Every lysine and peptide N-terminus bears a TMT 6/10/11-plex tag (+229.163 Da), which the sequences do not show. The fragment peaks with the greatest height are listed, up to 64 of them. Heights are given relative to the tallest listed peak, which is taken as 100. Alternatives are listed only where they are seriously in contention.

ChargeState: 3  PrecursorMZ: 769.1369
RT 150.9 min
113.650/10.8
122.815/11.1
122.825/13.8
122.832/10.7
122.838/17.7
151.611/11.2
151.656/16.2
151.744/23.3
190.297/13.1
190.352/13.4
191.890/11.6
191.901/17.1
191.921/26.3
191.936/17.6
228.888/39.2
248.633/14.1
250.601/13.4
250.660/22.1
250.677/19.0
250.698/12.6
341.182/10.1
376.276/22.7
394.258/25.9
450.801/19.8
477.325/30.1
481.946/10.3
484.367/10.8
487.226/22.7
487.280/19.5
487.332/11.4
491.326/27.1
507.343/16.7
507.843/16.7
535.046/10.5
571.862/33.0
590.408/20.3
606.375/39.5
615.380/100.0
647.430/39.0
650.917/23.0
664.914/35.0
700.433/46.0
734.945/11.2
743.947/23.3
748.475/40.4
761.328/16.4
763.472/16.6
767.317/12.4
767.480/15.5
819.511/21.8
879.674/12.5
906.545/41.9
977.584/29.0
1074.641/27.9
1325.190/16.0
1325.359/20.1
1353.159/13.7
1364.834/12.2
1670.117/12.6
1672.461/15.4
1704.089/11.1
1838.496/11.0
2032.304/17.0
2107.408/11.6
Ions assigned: 376.276 y1, 477.325 y2, 590.408 y3, 647.430 y4, 748.475 y5, 819.511 y6, 906.545 y7, 977.584 y8, 394.258 b3(2+), 450.801 b4(2+), 507.343 b5(2+), 571.862 b6(2+), 615.380 b7(2+), 664.914 b8(2+), 700.433 b9(2+), 743.947 b10(2+), 606.375 b7-18(2+), 734.945 b10-18(2+), 507.843 b5(2+) isotope
Match: KAELIESVASATGLTK
Chance of being right: 99%
Modified residues: only the fixed ones
Formula: C94[13C]12H184N21[15N]3O31
Error: +0.7 ppm
Share of listed intensity explained: 46%
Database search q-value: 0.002
Protein: DNA-binding protein HU (BWR10_06645, A0A2A5L9L1)
Cleavage: one end was not made by the enzyme

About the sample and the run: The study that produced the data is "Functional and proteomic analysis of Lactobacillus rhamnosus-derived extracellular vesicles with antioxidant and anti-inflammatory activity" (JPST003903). The sample comes from Lacticaseibacillus rhamnosus. The study compares the proteomes of naturally secreted extracellular vesicles (EVs) and artificially generated cell-derived vesicles (CDVs) from a water kefir isolate of Lactobacillus rhamnosus. The vesicle types were also compared in antioxidant and anti-inflammatory cell assays. Six samples were TMT 6-plex labelled and pooled into one LC-MS/MS run. The sample: strain: BS-Pro-8 (KCTC 15876BP); material: bacterial vesicles (extracellular vesicles and cell-derived vesicles, pooled); method: TMT 6-plex, nano-LC C18, Orbitrap Exploris 480; tmt channels: extracellular vesicles and cell-derived vesicles. Digestion of the proteins employed trypsin. These are HCD spectra.